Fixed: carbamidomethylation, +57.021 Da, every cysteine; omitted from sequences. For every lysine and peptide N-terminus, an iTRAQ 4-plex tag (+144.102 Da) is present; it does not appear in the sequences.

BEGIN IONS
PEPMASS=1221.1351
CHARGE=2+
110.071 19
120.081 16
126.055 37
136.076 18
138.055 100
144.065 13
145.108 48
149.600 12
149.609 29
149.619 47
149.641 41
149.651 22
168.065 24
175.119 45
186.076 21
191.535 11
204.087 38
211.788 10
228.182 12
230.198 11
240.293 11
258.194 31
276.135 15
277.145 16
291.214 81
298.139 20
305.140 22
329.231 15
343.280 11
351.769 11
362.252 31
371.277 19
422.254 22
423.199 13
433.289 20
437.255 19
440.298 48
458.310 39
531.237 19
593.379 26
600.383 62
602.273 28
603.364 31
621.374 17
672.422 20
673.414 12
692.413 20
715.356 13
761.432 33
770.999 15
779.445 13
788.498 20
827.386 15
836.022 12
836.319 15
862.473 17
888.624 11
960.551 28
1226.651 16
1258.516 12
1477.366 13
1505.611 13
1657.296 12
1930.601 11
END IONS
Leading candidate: LLSYASYCIEHGDLELAAK, 99%
Mods: only the fixed ones | Theoretical neutral mass: 2440.2552 Da | Mass error: +0.2 ppm | Cleavages seen: 12 of 18 | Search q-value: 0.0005 | Protein: MICOS complex subunit Mic60 (Immt, Q8CAQ8) | Residues: 689-707 | Taxon: Mus musculus | Neutral mass: 2440.256 Da
Interpreted peaks:
y1 291.214
y2 362.252
y3 433.289
y6 788.498
y8 960.551
y10 1226.651
b1 258.194
b2 371.277
b3 458.310
b4 621.374
b5 692.413
b6 779.445
b13²⁺ 827.386
b3-H2O 440.298
b4-H2O 603.364
b6-H2O 761.432
a1 230.198
a2 343.280
a4 593.379
int. HGDL 423.199
immonium H 110.071
immonium Y 136.076
intact tag 145.108

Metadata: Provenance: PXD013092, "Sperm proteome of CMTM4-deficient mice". Taxonomy: Mus musculus. Conditions of this sample: material: sperm; itraq mix: Cmtm4 knockout and wild type. Protease: trypsin. Recorded on Q Exactive.